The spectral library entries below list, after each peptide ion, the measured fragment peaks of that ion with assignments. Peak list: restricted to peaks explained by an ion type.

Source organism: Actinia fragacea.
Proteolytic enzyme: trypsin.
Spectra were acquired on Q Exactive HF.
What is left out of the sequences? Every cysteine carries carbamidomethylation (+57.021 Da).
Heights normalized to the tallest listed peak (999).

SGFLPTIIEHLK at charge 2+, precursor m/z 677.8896
102.055  47 "Imm-E", 110.071  119 "Imm-H", 120.080  999 "Imm-F"
129.102  116 "y1-H2O", 130.086  54 "y1-NH3", 147.112  95 "y1"
171.112  83 "internal-PT-CO", 177.101  76 "internal-GF-CO", 181.096  50 "internal-PT-H2O"
197.127  40 "internal-TI-H2O", 199.107  72 "internal-PT", 205.096  90 "internal-GF"
215.138  86 "internal-TI", 243.133  71 "internal-IE", 251.150  59 "internal-HL"
292.128  909 "b3", 377.216  47 "a4", 380.190  56 "internal-IEH"
397.253  155 "y3", 405.212  45 "b4", 475.783  180 "y8++"
639.378  100 "y5", 691.371  85 "internal-PTIIEH", 752.463  99 "y6"
853.505  101 "y7", 932.546  75 "y8-H2O", 950.562  948 "y8"
P(correct): 0.99

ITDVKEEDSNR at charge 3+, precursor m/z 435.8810
175.118  153 "y1", 187.143  264 "a2", 189.087  42 "internal-TD-CO"
215.138  96 "b2", 217.081  286 "internal-TD", 228.169  100 "internal-VK"
357.211  45 "internal-VKE", 376.192  276 "y3", 430.689  107 "y7-NH3++"
439.202  486 "y7++", 474.191  41 "y4-NH3", 488.735  378 "y8++"
491.218  144 "y4", 546.249  112 "y9++", 587.767  64 "y10-H2O++"
596.773  382 "y10++", 620.260  384 "y5", 731.288  112 "y6-H2O"
732.277  32 "y6-NH3", 749.301  999 "y6", 859.391  29 "y7-H2O"
877.396  408 "y7", 976.461  49 "y8"
P(correct): 0.99

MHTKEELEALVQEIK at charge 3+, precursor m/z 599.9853
101.071  168 "Imm-Q", 102.055  685 "Imm-E", 104.053  393 "Imm-M"
110.071  377 "Imm-H", 129.102  899 "y1-H2O", 130.086  449 "y1-NH3"
147.113  753 "y1", 241.111  171 "a2", 260.196  456 "y2"
269.106  999 "b2", 341.217  318 "internal-LVQ", 357.175  270 "internal-VQE"
371.229  165 "y3-H2O", 389.238  215 "y3", 470.261  243 "internal-LVQE"
499.287  204 "y4-H2O", 500.271  231 "y4-NH3", 517.298  576 "y4"
535.251  285 "b9++", 616.366  992 "y5", 627.289  170 "b5"
729.450  616 "y6", 738.319  189 "b6-H2O", 756.331  277 "b6"
800.487  853 "y7", 929.531  563 "y8", 1069.490  176 "b9"
P(correct): 0.99

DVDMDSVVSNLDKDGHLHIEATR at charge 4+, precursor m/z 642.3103
102.055  56 "Imm-E", 104.053  61 "Imm-M", 175.119  58 "y1"
187.107  999 "a2", 215.102  205 "b2", 330.128  110 "b3"
362.099  73 "internal-DMD", 449.132  61 "internal-DMDS", 517.278  76 "y9++"
589.328  65 "y5", 638.837  67 "y11++", 726.383  106 "y6"
752.892  61 "y13++", 784.710  66 "y21+++", 785.040  127 "y21+++ isotope"
809.915  47 "y14++", 853.426  253 "y15++", 894.450  59 "y16-NH3++"
902.968  230 "y16++", 952.485  83 "y17++", 996.010  58 "y18++"
1053.522  68 "y19++", 1148.559  57 "y10"
P(correct): 0.99

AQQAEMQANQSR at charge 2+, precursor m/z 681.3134
101.071  400 "Imm-Q", 183.076  373 "b2-NH3", 200.103  709 "b2"
311.135  264 "b3-NH3", 328.161  445 "b3", 504.252  412 "y4"
575.284  304 "y5", 703.345  555 "y6", 834.387  960 "y7"
963.426  922 "y8", 1034.466  999 "y9", 1145.499  263 "y10-NH3"
1162.522  846 "y10"
P(correct): 0.99